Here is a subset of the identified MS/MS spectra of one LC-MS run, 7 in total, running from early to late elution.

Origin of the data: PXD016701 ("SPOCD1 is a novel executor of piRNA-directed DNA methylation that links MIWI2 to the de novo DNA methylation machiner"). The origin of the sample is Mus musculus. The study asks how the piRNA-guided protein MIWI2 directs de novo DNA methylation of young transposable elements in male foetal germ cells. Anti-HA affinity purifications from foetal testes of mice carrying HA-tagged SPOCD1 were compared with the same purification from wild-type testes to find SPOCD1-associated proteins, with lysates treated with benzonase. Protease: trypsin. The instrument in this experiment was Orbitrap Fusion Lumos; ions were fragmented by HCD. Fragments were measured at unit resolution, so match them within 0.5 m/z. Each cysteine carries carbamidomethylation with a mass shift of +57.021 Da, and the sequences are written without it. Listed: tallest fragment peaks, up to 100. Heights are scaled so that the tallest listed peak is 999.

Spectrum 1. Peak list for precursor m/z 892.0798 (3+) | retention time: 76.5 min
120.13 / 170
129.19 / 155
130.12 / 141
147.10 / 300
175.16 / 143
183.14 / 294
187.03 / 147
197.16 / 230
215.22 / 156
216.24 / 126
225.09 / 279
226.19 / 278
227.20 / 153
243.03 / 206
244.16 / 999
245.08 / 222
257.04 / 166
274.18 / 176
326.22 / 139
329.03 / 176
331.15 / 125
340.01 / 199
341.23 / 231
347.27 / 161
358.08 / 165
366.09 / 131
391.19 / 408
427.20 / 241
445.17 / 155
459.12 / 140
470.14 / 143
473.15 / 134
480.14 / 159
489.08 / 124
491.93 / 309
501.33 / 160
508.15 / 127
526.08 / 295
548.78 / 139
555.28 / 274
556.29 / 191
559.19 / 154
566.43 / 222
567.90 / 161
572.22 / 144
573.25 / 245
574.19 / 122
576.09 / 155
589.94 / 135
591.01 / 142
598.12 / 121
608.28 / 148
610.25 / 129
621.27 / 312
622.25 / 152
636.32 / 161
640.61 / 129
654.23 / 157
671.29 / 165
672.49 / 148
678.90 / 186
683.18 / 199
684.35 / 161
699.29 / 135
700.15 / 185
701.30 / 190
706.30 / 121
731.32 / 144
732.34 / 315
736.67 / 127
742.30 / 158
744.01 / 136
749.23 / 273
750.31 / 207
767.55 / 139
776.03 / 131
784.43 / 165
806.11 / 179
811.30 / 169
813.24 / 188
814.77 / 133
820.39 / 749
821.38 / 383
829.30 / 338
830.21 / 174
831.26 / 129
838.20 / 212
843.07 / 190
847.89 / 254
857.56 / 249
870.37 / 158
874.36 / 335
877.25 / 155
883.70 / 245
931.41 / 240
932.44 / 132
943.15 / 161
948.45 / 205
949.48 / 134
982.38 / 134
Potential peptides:
#1 ELDSQQQNGPIDAENSQAQETFPK | 0.99
Mass error: +0.8 ppm; Backbone bonds with an ion: 12 of 23; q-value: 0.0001; Species: Mus musculus; Precursor neutral mass: 2673.218 Da
Fragment assignments: 120.13 -> Imm-F | 147.10 -> y1 | 225.09 -> b2-H2O | 243.03 -> b2 | 244.16 -> y2 | 358.08 -> b3 | 391.19 -> y3 | 445.17 -> b4 | 573.25 -> b5 | 574.19 -> b5 isotope | 621.27 -> y5 | 622.25 -> y5 isotope | 701.30 -> b6 | 731.32 -> y6-H2O | 732.34 -> y6-NH3 or y13 2+ | 811.30 -> b7-H2O or b15-H2O 2+ | 820.39 -> y7 | 821.38 -> y7 isotope | 829.30 -> b7 | 830.21 -> b7 isotope | 931.41 -> y8-NH3 | 932.44 -> y8-NH3 isotope | 948.45 -> y8 | 949.48 -> y8 isotope | 982.38 -> b9-H2O

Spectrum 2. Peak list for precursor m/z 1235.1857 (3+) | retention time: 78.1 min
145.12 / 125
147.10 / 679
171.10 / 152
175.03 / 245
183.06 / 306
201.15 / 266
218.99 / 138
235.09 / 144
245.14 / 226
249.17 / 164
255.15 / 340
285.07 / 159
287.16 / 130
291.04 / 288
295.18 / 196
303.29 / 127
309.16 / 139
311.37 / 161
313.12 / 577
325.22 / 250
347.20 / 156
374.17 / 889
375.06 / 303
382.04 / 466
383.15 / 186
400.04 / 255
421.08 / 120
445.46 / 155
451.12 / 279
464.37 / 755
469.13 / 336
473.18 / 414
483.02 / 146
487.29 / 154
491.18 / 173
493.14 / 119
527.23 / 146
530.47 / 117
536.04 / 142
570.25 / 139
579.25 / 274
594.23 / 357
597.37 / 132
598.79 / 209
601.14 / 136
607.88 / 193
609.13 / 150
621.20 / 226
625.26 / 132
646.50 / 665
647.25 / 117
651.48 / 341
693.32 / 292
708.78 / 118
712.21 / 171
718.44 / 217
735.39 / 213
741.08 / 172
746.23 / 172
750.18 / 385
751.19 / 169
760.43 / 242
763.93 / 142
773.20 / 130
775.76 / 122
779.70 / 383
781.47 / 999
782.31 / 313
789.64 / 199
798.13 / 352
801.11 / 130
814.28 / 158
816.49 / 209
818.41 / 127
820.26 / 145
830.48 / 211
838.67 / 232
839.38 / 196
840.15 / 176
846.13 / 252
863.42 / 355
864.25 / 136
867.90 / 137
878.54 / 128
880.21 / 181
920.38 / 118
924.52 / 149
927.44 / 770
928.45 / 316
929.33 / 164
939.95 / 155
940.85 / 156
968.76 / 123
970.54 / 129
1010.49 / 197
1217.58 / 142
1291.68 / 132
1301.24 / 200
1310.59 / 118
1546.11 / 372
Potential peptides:
#1 [-17.0265]-QGSGSSQPM[+15.9949]EVQEGYGFGSDDPYSSAEPHVSGM[+15.9949]KR | 0.90
Mass error: -3.3 ppm; Backbone bonds with an ion: 14 of 34; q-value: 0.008; Species: Mus musculus; Precursor neutral mass: 3702.535 Da
Fragment assignments: 175.03 -> y1 | 285.07 -> a4 or y2-H2O | 303.29 -> y2 | 313.12 -> b4 | 347.20 -> y6 2+ | 382.04 -> b5-H2O | 400.04 -> b5 | 464.37 -> y8 2+ | 469.13 -> b6-H2O | 487.29 -> b6 | 594.23 -> y5 | 607.88 -> y11 2+ | 651.48 -> y12 2+ | 693.32 -> y6 | 712.21 -> b8 | 781.47 -> y14 2+ or y22-H2O 3+ | 830.48 -> y7 | 927.44 -> y8 | 928.45 -> y8 isotope | 939.95 -> y17 2+ | 968.76 -> y18 2+

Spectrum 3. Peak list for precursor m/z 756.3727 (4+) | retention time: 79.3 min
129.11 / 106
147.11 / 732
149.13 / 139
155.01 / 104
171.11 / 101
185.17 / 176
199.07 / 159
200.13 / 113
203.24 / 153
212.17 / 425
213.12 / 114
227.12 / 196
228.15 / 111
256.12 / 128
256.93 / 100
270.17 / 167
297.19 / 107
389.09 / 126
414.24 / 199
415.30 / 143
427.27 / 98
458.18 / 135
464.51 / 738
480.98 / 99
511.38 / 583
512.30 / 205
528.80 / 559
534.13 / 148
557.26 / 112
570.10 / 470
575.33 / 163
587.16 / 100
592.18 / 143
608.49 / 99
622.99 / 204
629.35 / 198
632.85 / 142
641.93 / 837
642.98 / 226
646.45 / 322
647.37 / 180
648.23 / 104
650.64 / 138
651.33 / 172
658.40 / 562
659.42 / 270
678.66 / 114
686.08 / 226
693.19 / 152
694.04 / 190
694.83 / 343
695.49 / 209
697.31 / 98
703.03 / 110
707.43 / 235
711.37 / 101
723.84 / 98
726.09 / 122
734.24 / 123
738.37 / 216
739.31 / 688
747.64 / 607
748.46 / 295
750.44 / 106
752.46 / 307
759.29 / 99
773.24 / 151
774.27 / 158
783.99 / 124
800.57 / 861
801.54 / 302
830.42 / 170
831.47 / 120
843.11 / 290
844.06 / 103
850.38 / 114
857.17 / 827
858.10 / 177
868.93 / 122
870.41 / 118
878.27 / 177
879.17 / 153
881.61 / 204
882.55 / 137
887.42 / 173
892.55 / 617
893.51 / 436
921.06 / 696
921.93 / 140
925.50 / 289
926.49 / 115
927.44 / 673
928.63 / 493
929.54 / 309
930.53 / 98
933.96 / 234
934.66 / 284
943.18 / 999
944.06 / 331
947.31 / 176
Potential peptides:
#1 RRDETGSGASGGLGSPGGLATPNPGDFPPAAR | 0.99
Mass error: -1.2 ppm; Backbone bonds with an ion: 11 of 31; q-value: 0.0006; Species: Mus musculus; Precursor neutral mass: 3021.462 Da
Fragment assignments: 129.11 -> a1 | 414.24 -> y4 | 464.51 -> y9 2+ | 511.38 -> y5 | 512.30 -> y5 isotope | 557.26 -> b4 | 570.10 -> y11 2+ | 658.40 -> y6 or b5 | 694.83 -> b15 2+ | 773.24 -> y7 | 800.57 -> b18 2+ | 830.42 -> y8 | 857.17 -> b19 2+ | 892.55 -> b20 2+ | 927.44 -> y9 | 928.63 -> y9 isotope | 943.18 -> b21 2+

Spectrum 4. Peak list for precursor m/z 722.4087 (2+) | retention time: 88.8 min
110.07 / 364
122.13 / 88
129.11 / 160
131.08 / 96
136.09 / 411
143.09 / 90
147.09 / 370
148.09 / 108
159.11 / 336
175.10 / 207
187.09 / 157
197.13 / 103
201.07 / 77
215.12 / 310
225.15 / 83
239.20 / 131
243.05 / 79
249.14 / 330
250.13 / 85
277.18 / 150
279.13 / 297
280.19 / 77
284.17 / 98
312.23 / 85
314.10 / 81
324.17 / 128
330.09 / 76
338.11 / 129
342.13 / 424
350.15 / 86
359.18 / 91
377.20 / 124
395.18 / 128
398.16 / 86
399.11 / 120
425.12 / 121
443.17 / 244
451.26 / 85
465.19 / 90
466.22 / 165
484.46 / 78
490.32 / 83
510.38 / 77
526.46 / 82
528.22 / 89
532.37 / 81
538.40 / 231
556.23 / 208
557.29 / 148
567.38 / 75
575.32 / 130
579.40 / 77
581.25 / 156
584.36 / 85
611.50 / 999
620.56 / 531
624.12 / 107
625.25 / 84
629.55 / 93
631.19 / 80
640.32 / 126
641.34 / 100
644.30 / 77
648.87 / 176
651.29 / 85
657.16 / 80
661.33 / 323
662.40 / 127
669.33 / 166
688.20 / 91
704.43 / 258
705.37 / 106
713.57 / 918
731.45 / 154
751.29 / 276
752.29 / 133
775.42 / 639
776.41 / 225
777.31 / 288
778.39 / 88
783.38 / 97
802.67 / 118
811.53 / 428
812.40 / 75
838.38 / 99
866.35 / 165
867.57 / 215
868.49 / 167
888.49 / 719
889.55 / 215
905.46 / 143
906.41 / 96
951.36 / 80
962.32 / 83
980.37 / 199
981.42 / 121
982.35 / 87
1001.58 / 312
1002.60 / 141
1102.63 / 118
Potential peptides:
#1 FGHTLINPLLYR | 0.99
Mass error: -0.4 ppm; Backbone bonds with an ion: 10 of 11; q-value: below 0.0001; Species: Mus musculus; Precursor neutral mass: 1442.803 Da
Fragment assignments: 110.07 -> Imm-H | 136.09 -> Imm-Y | 175.10 -> y1 | 187.09 -> b2-H2O | 314.10 -> a3 | 324.17 -> b3-H2O | 338.11 -> y2 | 342.13 -> b3 | 425.12 -> b4-H2O | 443.17 -> b4 | 451.26 -> y3 | 528.22 -> a5 | 556.23 -> b5 | 620.56 -> y10 2+ | 644.30 -> y5-NH3 | 648.87 -> y11 2+ | 651.29 -> b6-H2O | 661.33 -> y5 | 662.40 -> y5 isotope | 669.33 -> b6 | 713.57 -> prec-H2O 2+ | 775.42 -> y6 | 776.41 -> y6 isotope | 783.38 -> b7 | 888.49 -> y7 | 889.55 -> y7 isotope | 1001.58 -> y8 | 1002.60 -> y8 isotope | 1102.63 -> y9

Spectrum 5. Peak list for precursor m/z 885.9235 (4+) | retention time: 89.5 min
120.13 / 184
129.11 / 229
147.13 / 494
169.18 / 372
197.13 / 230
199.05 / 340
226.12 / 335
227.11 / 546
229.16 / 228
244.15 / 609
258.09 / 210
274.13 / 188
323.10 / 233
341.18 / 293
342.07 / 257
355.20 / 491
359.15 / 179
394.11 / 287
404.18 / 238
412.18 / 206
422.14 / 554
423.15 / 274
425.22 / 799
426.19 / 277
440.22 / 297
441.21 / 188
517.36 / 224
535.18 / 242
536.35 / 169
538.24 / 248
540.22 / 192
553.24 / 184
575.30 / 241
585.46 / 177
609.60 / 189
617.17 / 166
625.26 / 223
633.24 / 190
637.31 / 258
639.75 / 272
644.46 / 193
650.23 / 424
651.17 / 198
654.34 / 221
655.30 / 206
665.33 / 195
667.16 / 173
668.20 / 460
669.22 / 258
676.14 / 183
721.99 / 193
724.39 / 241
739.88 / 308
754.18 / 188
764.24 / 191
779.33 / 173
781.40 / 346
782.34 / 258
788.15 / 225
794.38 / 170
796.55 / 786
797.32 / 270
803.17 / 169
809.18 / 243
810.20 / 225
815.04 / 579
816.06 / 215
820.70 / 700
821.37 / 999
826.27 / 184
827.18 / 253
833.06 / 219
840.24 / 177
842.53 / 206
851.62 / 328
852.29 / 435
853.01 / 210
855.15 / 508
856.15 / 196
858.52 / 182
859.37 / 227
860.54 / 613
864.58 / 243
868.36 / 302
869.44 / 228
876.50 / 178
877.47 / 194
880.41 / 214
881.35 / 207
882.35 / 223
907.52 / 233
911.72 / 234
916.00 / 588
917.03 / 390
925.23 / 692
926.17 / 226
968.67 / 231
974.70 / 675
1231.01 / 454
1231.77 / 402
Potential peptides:
#1 ENPVLDIVSNPEQSAVEQGDSNSSFNEHLKEK | 0.99
Mass error: -0.1 ppm; Backbone bonds with an ion: 15 of 31; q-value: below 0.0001; Precursor neutral mass: 3539.665 Da
Fragment assignments: 120.13 -> Imm-F | 129.11 -> y1-H2O | 147.13 -> y1 | 226.12 -> b2-H2O | 244.15 -> b2 | 323.10 -> b3-H2O | 341.18 -> b3 | 404.18 -> y3 | 440.22 -> b4 | 517.36 -> y4 | 553.24 -> b5 | 650.23 -> y17 3+ or b6-H2O | 654.34 -> y5 | 668.20 -> b6 | 669.22 -> b6 isotope | 781.40 -> b7 | 796.55 -> y14 2+ | 860.54 -> y15 2+ | 880.41 -> b8 or y7-NH3 | 911.72 -> b17 2+ | 925.23 -> y16 2+ | 974.70 -> y17 2+ | 1231.01 -> y22 2+

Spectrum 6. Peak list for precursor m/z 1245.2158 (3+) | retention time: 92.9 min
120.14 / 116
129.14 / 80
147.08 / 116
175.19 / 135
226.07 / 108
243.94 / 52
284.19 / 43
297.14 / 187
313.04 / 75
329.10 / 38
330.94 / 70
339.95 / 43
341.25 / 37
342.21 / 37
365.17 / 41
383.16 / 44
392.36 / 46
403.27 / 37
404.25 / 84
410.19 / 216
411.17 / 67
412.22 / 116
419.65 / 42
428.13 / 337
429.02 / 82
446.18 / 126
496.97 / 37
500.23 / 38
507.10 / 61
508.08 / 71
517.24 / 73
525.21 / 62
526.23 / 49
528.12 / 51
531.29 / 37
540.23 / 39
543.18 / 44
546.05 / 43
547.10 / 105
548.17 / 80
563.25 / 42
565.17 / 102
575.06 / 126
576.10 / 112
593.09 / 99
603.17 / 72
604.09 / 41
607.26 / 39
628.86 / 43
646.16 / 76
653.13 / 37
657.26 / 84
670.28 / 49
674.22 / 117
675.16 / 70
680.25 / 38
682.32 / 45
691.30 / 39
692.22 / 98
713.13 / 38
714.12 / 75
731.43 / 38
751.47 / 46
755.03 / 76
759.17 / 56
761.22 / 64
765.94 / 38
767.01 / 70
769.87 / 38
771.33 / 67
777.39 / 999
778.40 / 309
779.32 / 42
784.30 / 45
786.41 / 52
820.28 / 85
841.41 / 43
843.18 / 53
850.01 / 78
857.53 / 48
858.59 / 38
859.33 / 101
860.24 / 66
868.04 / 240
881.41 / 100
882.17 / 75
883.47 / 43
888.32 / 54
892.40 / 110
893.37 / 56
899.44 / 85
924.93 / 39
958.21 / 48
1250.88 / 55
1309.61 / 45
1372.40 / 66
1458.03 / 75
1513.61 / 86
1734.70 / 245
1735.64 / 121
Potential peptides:
#1 ENSDFVQGNGADLQDPAKIPDEEDQEDPYLNDR | 0.99
Mass error: -1.2 ppm; Backbone bonds with an ion: 12 of 32; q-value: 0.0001; Species: Mus musculus; Precursor neutral mass: 3732.626 Da
Fragment assignments: 120.14 -> Imm-F | 175.19 -> y1 | 226.07 -> b2-H2O | 243.94 -> b2 | 297.14 -> b5 2+ | 313.04 -> b3-H2O | 404.25 -> y3 | 428.13 -> b4-H2O | 429.02 -> b4-H2O isotope | 446.18 -> b4 | 500.23 -> y4-NH3 | 517.24 -> y4 | 565.17 -> a5 | 575.06 -> y9 2+ or b5-H2O | 593.09 -> b5 | 674.22 -> b6-H2O or b13 2+ | 680.25 -> y5 | 692.22 -> b6 | 777.39 -> y6 | 778.40 -> y6 isotope | 820.28 -> b7 | 859.33 -> b8-H2O | 868.04 -> y14 2+ | 892.40 -> y7 | 893.37 -> y7 isotope | 1734.70 -> y14 | 1735.64 -> y14 isotope

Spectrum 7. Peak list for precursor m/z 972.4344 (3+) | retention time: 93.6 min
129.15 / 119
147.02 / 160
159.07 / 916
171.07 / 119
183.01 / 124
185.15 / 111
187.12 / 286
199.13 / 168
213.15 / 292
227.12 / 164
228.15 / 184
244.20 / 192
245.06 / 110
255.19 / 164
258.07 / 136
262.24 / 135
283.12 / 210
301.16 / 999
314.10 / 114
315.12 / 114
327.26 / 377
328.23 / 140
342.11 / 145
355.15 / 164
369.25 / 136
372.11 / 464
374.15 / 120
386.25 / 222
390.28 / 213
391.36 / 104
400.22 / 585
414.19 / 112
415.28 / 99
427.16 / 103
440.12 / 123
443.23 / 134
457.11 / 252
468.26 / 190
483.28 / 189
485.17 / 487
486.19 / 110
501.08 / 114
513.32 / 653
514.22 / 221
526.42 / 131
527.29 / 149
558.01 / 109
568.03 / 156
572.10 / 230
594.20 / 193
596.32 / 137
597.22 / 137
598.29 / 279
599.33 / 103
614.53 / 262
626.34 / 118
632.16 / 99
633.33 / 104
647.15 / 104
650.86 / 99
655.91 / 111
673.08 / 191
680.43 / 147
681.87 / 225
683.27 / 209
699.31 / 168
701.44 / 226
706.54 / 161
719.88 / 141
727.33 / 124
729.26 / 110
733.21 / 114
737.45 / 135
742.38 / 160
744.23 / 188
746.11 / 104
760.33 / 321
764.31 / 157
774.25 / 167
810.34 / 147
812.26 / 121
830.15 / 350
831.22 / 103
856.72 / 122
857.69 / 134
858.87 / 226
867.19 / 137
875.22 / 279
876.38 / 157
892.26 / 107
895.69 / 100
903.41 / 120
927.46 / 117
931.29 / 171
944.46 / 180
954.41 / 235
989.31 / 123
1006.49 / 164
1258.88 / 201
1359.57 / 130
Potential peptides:
#1 GGWVLITPDEDDEEPEEEDQEIKDK | 0.99
Mass error: -2.3 ppm; Backbone bonds with an ion: 10 of 24; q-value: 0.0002; Species: Mus musculus; Precursor neutral mass: 2914.281 Da
Fragment assignments: 129.15 -> y1-H2O | 147.02 -> y1 | 159.07 -> Imm-W | 244.20 -> y2-H2O | 262.24 -> y2 | 283.12 -> b3-H2O | 301.16 -> b3 | 390.28 -> y3 | 400.22 -> b4 | 513.32 -> b5 | 514.22 -> b5 isotope | 626.34 -> b6 | 760.33 -> y6 | 867.19 -> y14 2+ | 1359.57 -> y11